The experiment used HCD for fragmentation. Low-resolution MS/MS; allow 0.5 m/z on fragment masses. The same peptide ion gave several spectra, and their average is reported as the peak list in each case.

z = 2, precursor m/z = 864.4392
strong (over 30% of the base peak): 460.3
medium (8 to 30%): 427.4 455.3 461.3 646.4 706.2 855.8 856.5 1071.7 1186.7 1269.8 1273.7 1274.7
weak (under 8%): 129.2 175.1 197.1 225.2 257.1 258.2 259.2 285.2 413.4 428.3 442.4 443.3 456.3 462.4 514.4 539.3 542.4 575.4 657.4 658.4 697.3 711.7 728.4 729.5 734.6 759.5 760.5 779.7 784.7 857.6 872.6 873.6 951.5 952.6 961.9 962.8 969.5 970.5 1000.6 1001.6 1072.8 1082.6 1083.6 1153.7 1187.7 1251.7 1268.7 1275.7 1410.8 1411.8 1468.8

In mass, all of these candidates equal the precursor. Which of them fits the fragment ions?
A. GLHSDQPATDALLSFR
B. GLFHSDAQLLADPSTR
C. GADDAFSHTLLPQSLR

GLFHSDAQLLADPSTR, option B.

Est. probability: 0.99
Fragment assignments:
y4+ 460.3
y4+ iso1 461.3
y12+ 1273.7
y12+ iso1 1274.7
y13++ 706.2
b8+ 856.5
y11+ 1186.7
precursor-H2O++ 855.8
y10+ 1071.7
a4+ 427.4
b4+ 455.3
y6+ 646.4
y7+ 759.5
b12+ 1268.7
y8+ 872.6
y5+ 575.4
y11+ iso1 1187.7
b5+ 542.4
b9+ 969.5
y10+ iso1 1072.8
y1+ 175.1
y4-NH3+ 443.3
b9-H2O+ 951.5
b7+ 728.4
b10+ 1082.6
b6+ 657.4
b8+ iso1 857.6
y9+ 1000.6
b9+ iso1 970.5
y13+ iso1 1411.8
y8+ iso1 873.6
a5+ 514.4
y13+ 1410.8
b11+ 1153.7
y7+ iso1 760.5
y2-NH3+ 259.2
b12-NH3+ 1251.7
y4-H2O+ 442.4
y9+ iso1 1001.6